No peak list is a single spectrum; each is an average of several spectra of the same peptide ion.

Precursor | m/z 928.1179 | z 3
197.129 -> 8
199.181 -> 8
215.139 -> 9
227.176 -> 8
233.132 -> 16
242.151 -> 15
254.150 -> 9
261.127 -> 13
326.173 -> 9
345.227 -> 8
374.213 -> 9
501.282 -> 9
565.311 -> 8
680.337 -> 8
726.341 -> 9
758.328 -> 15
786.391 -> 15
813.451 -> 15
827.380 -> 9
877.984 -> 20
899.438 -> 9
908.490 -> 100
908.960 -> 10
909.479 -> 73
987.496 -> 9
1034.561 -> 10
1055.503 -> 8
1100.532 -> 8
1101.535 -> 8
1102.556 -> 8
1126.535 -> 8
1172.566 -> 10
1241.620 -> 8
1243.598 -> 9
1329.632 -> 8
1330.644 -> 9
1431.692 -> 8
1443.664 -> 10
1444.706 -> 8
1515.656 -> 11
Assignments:
813.451,y7
501.282,y9^2
1102.556,y10
242.151,b2
Proposed sequence: (+71.04)-GLAYAPYADLVWC(+57.02)ETSTPDLELAR
Chance of being right: 0.60
Other possibilities: something else, probability 0.40

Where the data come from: The sample was prepared from Escherichia coli. The peptide ions were fragmented by HCD.